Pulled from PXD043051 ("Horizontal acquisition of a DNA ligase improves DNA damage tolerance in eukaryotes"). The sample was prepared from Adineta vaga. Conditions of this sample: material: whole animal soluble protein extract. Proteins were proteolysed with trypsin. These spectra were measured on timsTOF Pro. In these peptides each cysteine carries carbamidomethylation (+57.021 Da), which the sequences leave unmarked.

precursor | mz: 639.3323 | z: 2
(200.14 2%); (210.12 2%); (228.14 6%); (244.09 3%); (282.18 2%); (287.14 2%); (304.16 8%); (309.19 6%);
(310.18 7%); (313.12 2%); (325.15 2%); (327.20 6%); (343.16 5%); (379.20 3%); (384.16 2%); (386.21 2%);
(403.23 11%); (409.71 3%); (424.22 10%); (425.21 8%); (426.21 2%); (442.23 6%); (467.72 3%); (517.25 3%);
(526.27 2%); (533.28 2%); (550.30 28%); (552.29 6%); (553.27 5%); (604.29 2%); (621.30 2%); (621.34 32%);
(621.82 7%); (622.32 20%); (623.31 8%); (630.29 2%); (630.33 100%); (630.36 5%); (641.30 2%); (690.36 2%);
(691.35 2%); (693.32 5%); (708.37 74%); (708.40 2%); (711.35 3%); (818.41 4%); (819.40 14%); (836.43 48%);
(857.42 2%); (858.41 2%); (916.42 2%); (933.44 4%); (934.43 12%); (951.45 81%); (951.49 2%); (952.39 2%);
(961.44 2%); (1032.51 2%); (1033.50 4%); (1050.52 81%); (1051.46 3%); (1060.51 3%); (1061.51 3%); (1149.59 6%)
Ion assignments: 304.16 = y2 | 403.23 = y3 | 550.30 = y4 | 621.34 = y5 | 708.37 = y6 | 836.43 = y7 | 951.45 = y8 | 1050.52 = y9 | 1149.59 = y10 | 228.14 = b2 | 327.20 = b3 | 442.23 = b4 | 287.14 = y2-NH3 | 386.21 = y3-NH3 | 533.28 = y4-NH3 | 690.36 = y6-H2O | 818.41 = y7-H2O | 819.40 = y7-NH3 | 409.71 = y7-H2O^2+ | 933.44 = y8-H2O | 934.43 = y8-NH3 | 467.72 = y8-NH3^2+ | 1032.51 = y9-H2O | 1033.50 = y9-NH3 | 517.25 = y9-NH3^2+ | 210.12 = b2-H2O | 309.19 = b3-H2O | 310.18 = b3-NH3 | 424.22 = b4-H2O | 553.27 = b5-NH3 | 857.42 = b8-H2O | 858.41 = b8-NH3 | 200.14 = a2 | 630.33 = p-H2O^2+ | 244.09 = int. DQ | 343.16 = int. VDQ
Peptide: QVVDQSAFVER
Estimated confidence: high
Mods: none
Elemental formula: C55H88N16O19
Precursor error: +6.9 ppm
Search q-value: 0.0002
Observed mass: 1276.650 Da